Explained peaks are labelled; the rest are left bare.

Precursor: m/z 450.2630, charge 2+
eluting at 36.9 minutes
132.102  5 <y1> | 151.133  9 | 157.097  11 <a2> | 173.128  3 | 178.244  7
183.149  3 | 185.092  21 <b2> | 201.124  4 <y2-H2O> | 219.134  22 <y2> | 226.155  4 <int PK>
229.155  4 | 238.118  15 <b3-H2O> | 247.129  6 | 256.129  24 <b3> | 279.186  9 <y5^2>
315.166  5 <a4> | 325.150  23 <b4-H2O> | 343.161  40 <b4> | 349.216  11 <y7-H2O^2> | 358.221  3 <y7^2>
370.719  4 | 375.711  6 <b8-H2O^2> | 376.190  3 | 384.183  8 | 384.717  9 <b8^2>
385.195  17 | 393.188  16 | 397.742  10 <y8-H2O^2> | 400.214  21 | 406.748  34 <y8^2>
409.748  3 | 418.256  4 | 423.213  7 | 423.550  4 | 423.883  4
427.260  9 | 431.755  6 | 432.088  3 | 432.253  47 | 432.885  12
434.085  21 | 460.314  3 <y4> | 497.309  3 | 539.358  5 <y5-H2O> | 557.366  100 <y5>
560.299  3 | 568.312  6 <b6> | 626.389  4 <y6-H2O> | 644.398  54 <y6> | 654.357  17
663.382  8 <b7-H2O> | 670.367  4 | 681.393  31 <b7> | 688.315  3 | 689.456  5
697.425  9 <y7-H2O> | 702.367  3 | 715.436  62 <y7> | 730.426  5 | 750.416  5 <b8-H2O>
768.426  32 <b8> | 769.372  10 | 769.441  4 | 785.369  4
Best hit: SPASPKISL
Posterior probability: 0.99
Competing matches: n/a
Modifications: none
Monoisotopic mass: 898.5124 Da
Explained intensity: 67%
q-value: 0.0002
Source protein: Ataxin-2-like protein (ATXN2L, Q8WWM7)
Protein positions: 493-501
Measured neutral mass: 898.511 Da
Order taken from the database: none

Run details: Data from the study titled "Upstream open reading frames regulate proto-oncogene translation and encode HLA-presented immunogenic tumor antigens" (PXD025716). Organism(s): Homo sapiens. Which protease was used? None; the peptides were measured undigested. Fragmentation type: CID.